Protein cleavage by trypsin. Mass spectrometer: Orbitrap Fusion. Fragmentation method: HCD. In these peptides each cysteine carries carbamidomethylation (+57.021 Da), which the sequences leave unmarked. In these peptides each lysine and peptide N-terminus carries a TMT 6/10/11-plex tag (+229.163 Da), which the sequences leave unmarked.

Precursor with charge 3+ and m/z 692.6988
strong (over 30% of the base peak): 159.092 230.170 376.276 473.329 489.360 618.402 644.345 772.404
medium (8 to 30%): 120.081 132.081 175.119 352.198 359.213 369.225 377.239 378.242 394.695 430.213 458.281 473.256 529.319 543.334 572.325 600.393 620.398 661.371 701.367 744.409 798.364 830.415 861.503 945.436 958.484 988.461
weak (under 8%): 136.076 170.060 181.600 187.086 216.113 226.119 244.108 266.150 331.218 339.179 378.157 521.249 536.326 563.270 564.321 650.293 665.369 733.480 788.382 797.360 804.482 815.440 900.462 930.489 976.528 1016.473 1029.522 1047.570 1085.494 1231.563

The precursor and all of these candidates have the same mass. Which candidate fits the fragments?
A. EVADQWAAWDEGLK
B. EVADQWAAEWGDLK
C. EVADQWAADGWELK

Best fit: C

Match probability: 99%
Fragment annotation: immonium W = 159.092, int GW-CO = 216.113, whole tag = 230.170, int GW = 244.108, a1 = 331.218, b1 = 359.213, y1 = 376.276, b2 = 458.281, y2 = 489.360, b3 = 529.319, y3-H2O = 600.393, y3 = 618.402, b4 = 644.345, a5 = 744.409, b5 = 772.404, y4 = 804.482, y5 = 861.503, a6 = 930.489, b6 = 958.484, y6 = 976.528, b7 = 1029.522, y7 = 1047.570